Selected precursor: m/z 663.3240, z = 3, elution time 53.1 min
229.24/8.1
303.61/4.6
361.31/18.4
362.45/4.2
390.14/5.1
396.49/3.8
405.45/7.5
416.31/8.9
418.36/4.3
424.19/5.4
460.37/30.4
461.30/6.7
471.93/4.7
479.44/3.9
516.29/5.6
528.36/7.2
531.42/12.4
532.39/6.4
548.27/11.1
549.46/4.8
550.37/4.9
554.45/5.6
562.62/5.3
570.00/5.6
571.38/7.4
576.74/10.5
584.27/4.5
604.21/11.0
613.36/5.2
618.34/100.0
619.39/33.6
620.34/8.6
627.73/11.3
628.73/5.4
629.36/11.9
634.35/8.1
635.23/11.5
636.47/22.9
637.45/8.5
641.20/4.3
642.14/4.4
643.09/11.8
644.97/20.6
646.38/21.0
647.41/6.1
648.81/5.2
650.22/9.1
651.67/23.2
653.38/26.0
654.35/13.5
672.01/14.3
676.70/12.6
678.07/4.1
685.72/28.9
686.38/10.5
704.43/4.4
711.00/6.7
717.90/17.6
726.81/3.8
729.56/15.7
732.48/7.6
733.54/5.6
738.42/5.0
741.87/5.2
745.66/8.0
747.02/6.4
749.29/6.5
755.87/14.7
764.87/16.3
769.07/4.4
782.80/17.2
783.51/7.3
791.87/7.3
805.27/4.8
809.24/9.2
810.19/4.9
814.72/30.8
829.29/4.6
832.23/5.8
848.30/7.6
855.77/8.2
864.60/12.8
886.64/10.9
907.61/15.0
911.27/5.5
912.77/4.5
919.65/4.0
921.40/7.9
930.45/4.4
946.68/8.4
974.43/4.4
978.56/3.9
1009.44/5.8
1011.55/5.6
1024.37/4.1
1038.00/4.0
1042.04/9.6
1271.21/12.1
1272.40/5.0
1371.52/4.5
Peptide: LFYTQEM[+15.9949]INDVSAVWR
Probability: 99%
Other possibilities: -
Chemical formula: C90H134N22O27S; Theoretical neutral mass: 1986.9509 Da; Error: -0.4 ppm; Cleavages seen: 11 of 15; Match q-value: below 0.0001
Annotated peaks: 618.34 [y5] | 619.39 [y5 isotope] | 814.72 [b14++] | 460.37 [y3] | 685.72 [b11++] | 653.38 [b5] | 636.47 [b10++ or b5-NH3] | 361.31 [y2] | 764.87 [b13++] | 729.56 [b12++] | 907.61 [b15++] | 654.35 [b5 isotope] | 864.60 [y14++] | 531.42 [y4] | 604.21 [y10++] | 946.68 [y8] | 732.48 [y12++] | 461.30 [y3 isotope] | 424.19 [b3] | 362.45 [y2 isotope]

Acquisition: Species sampled: Verticillium longisporum. Supernatant proteins precipitated with TCA/acetone, separated by 12% SDS-PAGE, lanes cut into ten slices, in-gel trypsin digestion; C18 PepMap nano-LC with LTQ Velos Pro MS/MS; Proteome Discoverer Sequest/Mascot search, spectral counting. The sample: strain: Vl43; material: culture supernatant (exoproteome); medium: simulated xylem medium; time: 4 days in test medium after 4 days pre-culture. The sample was digested using trypsin. Fragmentation by CID; spectra measured on LTQ Orbitrap Velos. Fragment masses are of low resolution, good to about 0.5 m/z.